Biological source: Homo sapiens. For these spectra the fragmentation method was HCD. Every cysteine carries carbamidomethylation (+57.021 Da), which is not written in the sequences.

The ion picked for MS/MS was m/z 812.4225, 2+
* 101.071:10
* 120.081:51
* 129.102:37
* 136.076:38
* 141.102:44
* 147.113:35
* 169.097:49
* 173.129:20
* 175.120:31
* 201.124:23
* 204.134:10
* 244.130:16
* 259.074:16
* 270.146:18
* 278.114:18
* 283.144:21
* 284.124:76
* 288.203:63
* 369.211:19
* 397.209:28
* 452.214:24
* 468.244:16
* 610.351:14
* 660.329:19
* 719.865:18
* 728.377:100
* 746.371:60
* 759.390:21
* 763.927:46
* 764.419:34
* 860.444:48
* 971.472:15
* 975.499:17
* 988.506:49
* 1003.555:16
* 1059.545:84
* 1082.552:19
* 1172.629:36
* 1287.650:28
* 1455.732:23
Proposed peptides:
1. PAPADIAQTVQEDLR (confident)
Modified residues: none; Elemental formula: C69H114N20O25; Precursor error: +2.5 ppm; Bonds covered: 10 of 14; Organism: Homo sapiens; Measured neutral mass: 1622.830 Da
Ions assigned: 175.120 is y1; 288.203 is y2; 660.329 is y5; 759.390 is y6; 860.444 is y7; 988.506 is y8; 1059.545 is y9; 1172.629 is y10; 1287.650 is y11; 1455.732 is y13; 728.377 is y13^2; 169.097 is b2; 452.214 is b5; 971.472 is y8-NH3; 719.865 is y13-NH3^2; 141.102 is a2; 173.129 is internal TV-CO; 201.124 is internal TV; 284.124 is internal PAD; 397.209 is internal PADI; 468.244 is internal PADIA; 101.071 is imm. Q